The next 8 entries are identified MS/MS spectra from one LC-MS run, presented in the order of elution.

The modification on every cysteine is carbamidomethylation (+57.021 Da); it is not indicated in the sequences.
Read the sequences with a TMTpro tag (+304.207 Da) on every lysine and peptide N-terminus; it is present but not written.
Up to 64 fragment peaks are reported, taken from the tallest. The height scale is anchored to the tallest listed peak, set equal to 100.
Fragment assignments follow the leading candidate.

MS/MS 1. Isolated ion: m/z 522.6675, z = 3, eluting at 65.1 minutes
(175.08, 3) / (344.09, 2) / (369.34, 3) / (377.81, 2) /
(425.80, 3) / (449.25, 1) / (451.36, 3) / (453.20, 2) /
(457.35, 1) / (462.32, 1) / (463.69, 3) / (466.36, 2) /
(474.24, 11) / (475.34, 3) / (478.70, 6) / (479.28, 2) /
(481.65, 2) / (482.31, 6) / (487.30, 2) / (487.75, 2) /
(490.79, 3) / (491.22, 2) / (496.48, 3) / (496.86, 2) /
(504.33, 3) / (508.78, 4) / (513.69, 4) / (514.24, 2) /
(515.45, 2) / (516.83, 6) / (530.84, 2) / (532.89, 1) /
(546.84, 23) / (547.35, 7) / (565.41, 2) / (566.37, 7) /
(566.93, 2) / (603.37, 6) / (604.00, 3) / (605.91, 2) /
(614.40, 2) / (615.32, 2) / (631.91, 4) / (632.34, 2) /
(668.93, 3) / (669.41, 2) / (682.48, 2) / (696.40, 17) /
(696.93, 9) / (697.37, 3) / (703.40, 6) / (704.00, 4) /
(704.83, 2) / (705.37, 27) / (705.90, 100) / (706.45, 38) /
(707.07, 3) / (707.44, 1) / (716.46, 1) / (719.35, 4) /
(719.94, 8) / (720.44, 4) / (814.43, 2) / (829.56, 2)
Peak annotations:
- y1, 175.08
- y4, 474.24
- b4(2+), 546.84
- b6(2+), 631.91
- b7(2+), 696.40
- y4+i, 475.34
Best hit: KLIEIGER
Probability: 99%

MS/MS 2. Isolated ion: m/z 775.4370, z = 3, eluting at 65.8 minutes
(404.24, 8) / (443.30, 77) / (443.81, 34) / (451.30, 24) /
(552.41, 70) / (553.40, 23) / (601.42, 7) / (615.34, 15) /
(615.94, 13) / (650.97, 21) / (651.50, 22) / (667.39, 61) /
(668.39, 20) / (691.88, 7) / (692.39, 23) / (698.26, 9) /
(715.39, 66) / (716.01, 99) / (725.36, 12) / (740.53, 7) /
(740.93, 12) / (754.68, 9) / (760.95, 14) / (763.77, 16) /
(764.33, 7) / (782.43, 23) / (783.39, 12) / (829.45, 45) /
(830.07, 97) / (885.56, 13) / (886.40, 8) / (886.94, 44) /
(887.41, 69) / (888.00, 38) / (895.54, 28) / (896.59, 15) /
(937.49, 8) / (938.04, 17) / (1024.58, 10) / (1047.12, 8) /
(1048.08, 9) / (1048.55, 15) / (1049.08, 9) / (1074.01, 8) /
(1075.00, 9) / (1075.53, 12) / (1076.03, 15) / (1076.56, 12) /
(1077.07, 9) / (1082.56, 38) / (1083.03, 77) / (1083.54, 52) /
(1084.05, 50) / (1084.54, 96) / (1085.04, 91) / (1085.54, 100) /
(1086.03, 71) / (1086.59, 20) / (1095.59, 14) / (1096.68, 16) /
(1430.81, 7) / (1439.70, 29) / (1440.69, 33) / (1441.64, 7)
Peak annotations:
- y1, 451.30
- y2, 552.41
- y3, 667.39
- y4, 782.43
- y5, 895.54
- y6, 1024.58
- y7, 1095.59
- y10(2+), 691.88
- y11, 1439.70
- b1, 404.24
- b5, 885.56
- b5(2+), 443.30
- b9(2+), 615.34
- b10(2+), 650.97
- b11(2+), 715.39
- b13(2+), 829.45
- b14(2+), 887.41
- b15(2+), 937.49
- y4-18, 764.33
- y2+i, 553.40
- y3+i, 668.39
- y4+i, 783.39
- b5+i, 886.40
- y5+i, 896.59
- y11+i, 1440.69
Best hit: VIRPDGSTVAELDDTK
Probability: 99%

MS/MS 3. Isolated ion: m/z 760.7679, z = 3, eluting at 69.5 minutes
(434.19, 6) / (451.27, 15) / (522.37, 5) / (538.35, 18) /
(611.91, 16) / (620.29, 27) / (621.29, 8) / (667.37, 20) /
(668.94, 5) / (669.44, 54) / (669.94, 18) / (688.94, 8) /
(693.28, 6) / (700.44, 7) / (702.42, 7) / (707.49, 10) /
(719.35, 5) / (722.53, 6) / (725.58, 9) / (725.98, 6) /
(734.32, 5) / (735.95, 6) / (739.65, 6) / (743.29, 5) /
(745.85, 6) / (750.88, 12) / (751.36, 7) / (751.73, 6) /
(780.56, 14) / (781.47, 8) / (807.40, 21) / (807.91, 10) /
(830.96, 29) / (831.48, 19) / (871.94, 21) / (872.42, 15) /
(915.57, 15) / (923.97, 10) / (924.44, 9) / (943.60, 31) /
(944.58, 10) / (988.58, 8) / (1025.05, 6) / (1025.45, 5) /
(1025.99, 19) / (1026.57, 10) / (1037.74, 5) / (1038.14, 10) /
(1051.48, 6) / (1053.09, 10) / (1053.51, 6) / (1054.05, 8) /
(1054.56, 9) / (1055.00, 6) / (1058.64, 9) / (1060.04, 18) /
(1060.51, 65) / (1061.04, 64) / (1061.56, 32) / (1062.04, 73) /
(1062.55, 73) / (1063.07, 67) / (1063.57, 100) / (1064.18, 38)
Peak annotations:
- y1, 451.27
- y2, 538.35
- y3, 667.37
- y4, 780.56
- y5, 943.60
- y6, 1058.64
- y7(2+), 745.85
- y9(2+), 830.96
- y11(2+), 923.97
- b3, 620.29
- b4, 719.35
- b6(2+), 611.91
- b7(2+), 669.44
- b8(2+), 750.88
- b9(2+), 807.40
- b10(2+), 871.94
- b3+i, 621.29
- y5+i, 944.58
Best hit: EADVAKDYLESK
Probability: 99%

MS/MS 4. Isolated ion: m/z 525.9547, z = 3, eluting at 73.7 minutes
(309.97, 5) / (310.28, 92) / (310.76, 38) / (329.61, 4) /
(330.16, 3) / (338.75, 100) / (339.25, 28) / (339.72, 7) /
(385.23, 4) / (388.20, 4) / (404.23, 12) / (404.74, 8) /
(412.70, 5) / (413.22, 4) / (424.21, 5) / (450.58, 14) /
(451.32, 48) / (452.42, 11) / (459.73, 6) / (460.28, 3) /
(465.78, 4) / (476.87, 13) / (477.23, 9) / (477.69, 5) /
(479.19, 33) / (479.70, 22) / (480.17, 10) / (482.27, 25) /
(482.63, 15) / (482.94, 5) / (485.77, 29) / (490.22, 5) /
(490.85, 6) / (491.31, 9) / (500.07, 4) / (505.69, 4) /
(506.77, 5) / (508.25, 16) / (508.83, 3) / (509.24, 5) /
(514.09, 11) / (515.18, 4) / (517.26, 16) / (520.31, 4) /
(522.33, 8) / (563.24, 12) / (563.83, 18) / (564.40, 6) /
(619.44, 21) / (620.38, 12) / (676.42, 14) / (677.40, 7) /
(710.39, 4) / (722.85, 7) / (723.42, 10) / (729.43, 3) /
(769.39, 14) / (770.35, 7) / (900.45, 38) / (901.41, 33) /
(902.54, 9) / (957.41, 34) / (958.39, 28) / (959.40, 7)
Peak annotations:
- y1, 451.32
- y2, 522.33
- y3, 619.44
- y3(2+), 310.28
- y4, 676.42
- y4(2+), 338.75
- y5(2+), 404.23
- b3, 769.39
- b4, 900.45
- b4(2+), 450.58
- b5, 957.41
- b5(2+), 479.19
- b7(2+), 563.24
- y1+i, 452.42
- y4+i, 677.40
- b3+i, 770.35
Best hit: YDWMGPAK
Probability: 99%

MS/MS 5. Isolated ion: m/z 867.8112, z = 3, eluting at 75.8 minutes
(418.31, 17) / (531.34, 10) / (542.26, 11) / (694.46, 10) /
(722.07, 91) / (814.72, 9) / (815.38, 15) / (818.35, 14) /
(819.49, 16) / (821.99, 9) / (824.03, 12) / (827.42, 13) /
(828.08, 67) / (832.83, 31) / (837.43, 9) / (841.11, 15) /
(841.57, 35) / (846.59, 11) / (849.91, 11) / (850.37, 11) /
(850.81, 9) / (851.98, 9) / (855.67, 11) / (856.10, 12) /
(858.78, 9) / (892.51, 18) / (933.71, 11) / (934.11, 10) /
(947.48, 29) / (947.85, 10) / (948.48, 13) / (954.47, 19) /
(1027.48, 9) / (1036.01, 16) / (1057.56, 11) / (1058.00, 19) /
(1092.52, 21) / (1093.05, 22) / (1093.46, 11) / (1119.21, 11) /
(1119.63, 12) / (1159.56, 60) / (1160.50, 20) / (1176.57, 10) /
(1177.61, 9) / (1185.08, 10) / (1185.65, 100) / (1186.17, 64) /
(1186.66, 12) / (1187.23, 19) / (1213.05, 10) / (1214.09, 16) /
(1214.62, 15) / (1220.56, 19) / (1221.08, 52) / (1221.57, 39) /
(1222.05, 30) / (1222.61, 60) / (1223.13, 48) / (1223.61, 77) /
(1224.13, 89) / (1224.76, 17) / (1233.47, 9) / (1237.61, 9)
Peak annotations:
- y8, 818.35
- y9, 947.48
- y11, 1159.56
- y15(2+), 954.47
- y16(2+), 1036.01
- y17(2+), 1093.05
- b1, 418.31
- b2, 531.34
- b3, 694.46
- b7(2+), 722.07
- b9(2+), 828.08
- b10(2+), 892.51
- b16(2+), 1185.65
- b17(2+), 1214.09
- y11+i, 1160.50
Best hit: ILYGMQKPDEGTITVDGR
Probability: 90%

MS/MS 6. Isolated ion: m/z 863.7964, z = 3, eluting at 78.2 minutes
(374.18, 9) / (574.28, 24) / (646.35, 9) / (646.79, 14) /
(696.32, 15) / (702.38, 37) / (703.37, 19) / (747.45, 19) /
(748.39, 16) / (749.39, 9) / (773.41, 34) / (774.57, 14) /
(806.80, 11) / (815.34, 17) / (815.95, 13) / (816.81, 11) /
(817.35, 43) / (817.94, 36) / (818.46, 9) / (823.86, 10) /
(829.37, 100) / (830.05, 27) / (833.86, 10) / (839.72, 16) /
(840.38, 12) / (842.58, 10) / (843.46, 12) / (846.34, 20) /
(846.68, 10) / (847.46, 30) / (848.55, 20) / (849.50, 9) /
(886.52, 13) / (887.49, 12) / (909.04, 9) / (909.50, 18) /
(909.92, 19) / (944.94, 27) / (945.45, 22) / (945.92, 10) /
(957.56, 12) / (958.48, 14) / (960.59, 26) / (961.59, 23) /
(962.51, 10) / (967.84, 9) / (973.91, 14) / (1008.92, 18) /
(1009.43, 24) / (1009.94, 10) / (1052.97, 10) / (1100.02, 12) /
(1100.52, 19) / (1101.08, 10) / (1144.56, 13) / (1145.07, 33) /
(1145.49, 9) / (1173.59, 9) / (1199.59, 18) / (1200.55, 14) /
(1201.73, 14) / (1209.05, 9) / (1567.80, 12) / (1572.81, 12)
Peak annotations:
- y4, 374.18
- y6, 574.28
- y8, 702.38
- y9, 773.41
- y10, 886.52
- y11, 957.56
- y14, 1199.59
- y18, 1572.81
- y19(2+), 815.34
- b6, 847.46
- b7, 960.59
- b15(2+), 817.35
- b17(2+), 909.04
- b18(2+), 944.94
- b23(2+), 1144.56
- b6-18, 829.37
- b16-18(2+), 843.46
- y8+i, 703.37
- y9+i, 774.57
- b6+i, 848.55
- y14+i, 1200.55
Best hit: GDTVAVIGCGGVGNAAIAGASLAGAR
Probability: 90%

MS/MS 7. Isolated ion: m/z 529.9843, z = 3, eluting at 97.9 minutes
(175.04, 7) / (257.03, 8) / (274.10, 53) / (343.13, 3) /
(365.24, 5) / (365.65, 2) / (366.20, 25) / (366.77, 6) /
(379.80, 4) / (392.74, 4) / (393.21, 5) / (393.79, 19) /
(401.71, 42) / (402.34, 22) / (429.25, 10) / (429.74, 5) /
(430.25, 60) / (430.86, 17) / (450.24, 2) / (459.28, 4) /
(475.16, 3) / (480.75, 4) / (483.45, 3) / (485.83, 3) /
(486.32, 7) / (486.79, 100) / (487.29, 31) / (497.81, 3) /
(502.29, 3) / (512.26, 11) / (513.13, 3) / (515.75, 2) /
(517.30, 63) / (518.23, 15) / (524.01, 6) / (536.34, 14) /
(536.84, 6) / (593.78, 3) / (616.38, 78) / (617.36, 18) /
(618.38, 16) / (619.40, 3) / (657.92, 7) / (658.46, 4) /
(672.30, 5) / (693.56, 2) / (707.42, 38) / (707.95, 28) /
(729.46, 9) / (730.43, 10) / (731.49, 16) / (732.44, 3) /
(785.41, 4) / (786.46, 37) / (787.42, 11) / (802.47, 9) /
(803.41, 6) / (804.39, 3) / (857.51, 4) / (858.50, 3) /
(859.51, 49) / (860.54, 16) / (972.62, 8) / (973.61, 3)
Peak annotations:
- y1, 175.04
- y2, 274.10
- y3, 402.34
- y4, 517.30
- y5, 616.38
- y6, 729.46
- y6(2+), 365.24
- y7, 786.46
- y7(2+), 393.79
- y8, 857.51
- y8(2+), 429.25
- y9(2+), 485.83
- b4, 731.49
- b5, 802.47
- b6, 859.51
- b6(2+), 430.25
- b7, 972.62
- b7(2+), 486.79
- b8(2+), 536.34
- b10(2+), 657.92
- b11(2+), 707.42
- y4+i, 518.23
- y5+i, 617.36
- b4+i, 732.44
- y7+i, 787.42
- b5+i, 803.41
- b6+i, 860.54
- b7+i, 973.61
Best hit: LAELAGLVDQVR
Probability: 99%

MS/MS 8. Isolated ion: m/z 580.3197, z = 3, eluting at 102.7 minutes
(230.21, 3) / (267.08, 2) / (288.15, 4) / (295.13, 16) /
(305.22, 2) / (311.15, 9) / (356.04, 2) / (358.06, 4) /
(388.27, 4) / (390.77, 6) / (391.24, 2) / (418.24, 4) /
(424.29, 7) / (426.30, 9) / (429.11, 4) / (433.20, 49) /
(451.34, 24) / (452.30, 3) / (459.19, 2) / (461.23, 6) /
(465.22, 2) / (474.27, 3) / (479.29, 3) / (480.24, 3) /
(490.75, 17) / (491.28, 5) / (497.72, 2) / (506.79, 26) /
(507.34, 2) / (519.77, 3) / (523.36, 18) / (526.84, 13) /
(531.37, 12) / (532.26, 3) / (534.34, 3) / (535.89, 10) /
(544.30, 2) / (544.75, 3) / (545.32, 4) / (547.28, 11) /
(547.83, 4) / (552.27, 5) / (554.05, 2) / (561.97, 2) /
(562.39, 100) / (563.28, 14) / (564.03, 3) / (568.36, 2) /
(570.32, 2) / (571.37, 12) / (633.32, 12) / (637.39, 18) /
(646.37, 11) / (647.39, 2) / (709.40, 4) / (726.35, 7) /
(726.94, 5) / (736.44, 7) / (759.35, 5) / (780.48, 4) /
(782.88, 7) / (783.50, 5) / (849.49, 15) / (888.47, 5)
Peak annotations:
- y2, 288.15
- y3, 474.27
- y4, 531.37
- y5, 646.37
- y6, 759.35
- y7, 888.47
- b3, 534.34
- b5, 780.48
- b6(2+), 426.30
- b7(2+), 490.75
- b8(2+), 547.28
- b4 or b10(2+), 633.32
- y4+i, 532.26
- y5+i, 647.39
Best hit: SAAVFAELDGWLR
Probability: 90%

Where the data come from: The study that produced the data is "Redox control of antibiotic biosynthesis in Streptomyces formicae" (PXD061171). The sample was obtained from Streptomyces formicae. Conditions of this sample: material: whole-cell biomass; medium: SFM agar; time: 5 days growth. Peptides were generated by digestion with trypsin. Measured on Orbitrap Eclipse (CID). Fragments were measured at unit resolution, so match them within 0.5 m/z.